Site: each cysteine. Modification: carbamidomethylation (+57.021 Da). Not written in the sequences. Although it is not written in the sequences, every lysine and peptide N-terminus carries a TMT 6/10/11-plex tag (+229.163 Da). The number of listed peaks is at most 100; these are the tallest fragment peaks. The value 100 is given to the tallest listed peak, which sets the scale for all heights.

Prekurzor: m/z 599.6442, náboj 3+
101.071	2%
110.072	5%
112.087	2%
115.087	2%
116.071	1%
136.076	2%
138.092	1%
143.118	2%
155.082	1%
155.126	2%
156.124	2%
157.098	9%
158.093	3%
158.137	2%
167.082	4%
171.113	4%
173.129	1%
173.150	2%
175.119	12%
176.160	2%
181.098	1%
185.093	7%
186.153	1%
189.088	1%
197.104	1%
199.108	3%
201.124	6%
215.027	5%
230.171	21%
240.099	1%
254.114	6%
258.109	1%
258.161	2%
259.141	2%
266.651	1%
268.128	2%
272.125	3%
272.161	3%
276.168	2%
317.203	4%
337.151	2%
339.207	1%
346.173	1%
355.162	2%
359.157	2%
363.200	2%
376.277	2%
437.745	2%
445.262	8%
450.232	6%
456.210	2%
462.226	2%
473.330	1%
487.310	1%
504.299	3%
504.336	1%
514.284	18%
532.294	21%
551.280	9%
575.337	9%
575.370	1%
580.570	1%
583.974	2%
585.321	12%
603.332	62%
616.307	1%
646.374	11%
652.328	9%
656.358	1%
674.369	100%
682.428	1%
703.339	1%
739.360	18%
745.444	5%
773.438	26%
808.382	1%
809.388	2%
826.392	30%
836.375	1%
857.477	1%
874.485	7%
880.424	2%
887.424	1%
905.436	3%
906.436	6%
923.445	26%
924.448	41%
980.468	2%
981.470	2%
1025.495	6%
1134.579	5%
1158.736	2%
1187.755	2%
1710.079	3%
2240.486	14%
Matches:
- SQSAAVTPSSTTSSTR (prob. 99%)
PTMs: only the fixed ones | Share of listed intensity explained: 76% | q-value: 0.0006 | Protein match: Proteasomal ubiquitin receptor ADRM1 (ADRM1, Q16186) | Location: 211-226 | Neutral mass: 1795.911 Da | Stretches of unproven order: none
Peak assignments:
175.119	y_1 +R
276.168	y_2 +T
363.200	y_3 +S
450.232	y_4 +S
551.280	y_5 +T
652.328	y_6 +T
739.360	y_7 +S
826.392	y_8 +S
923.445	y_9 +P
462.226	y_9(2+)
317.203	b_1 +S
445.262	b_2 +Q
532.294	b_3 +S
603.332	b_4 +A
674.369	b_5 +A
773.438	b_6 +V
874.485	b_7 +T
158.093	y_1-NH3
259.141	y_2-NH3
346.173	y_3-NH3
808.382	y_8-H2O
905.436	y_9-H2O
514.284	b_3-H2O
585.321	b_4-H2O
656.358	b_5-H2O
504.299	a_3
575.337	a_4
646.374	a_5
745.444	a_6
143.118	int AV-CO
157.098	int PS-CO
167.082	int PS-H2O
171.113	int AV
173.129	int VT-CO
181.098	int TP-H2O
185.093	int PS
189.088	int ST
199.108	int TP
201.124	int VT
254.114	int PSS-H2O
272.125	int PSS
272.161	int AVT
101.071	imm(Q)
112.087	imm(R-NH3)
230.171	whole tag

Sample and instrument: This sample is of Homo sapiens origin. Conditions of this sample: strain: iPSC line with NKX2-1 GFP and SFTPC tdTomato reporters; material: iPSC-derived alveolar epithelial type 2 cells; genotype: doxycycline-inducible KRAS G12D in AAVS1; extract: whole proteome; tmt mix: doxycycline vs vehicle. Proteolysis: trypsin. The experiment used Q Exactive HF-X as its mass spectrometer. Processing: isotope clusters collapsed and converted to charge 1; other peaks left as measured.